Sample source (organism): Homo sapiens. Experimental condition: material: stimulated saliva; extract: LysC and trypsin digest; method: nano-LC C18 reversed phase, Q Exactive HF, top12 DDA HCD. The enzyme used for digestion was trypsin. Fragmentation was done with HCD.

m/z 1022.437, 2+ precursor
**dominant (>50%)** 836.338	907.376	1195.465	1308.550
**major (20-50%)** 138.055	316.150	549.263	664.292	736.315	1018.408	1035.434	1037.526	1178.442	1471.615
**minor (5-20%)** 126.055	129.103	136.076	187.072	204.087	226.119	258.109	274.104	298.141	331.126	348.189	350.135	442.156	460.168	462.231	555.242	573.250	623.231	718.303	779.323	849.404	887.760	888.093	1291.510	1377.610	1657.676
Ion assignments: y(11)+ = 1195.465; y(8)+ = 836.338; y(9)+ = 907.376; y(12)+ = 1308.550; y(13)+ = 1471.615; y(5)+ = 549.263; y(10)-NH3+ = 1018.408; y(6)+ = 664.292; y(10)+ = 1035.434; b(7)+ = 736.315; b(3)+ = 316.150; y(11)-NH3+ = 1178.442; y(15)+ = 1657.676; b(7)-H2O+ = 718.303; y(3)+ = 348.189; b(3)-H2O+ = 298.141; y(1)-H2O+ = 129.103; int GQ(deam)Y = 350.135; imm. Y = 136.076; y(4)+ = 462.231; b(6)-H2O+ = 555.242; b(6)+ = 573.250; int DA = 187.072; int AGQ(deam) = 258.109; y(7)+ = 779.323; b(8)+ = 849.404; int SDA = 274.104; int SDAG = 331.126
Proposed peptide: LSDAGQ(deam)YLC(cam)QAGDDSNSNK
Assignment confidence: very high, 99%
Modified residues: deamidation on Q6 and carbamidomethylation on C9; Monoisotopic mass: 2042.8487 Da; Explained intensity: 80%; Species: Homo sapiens; Observed mass: 2042.859 Da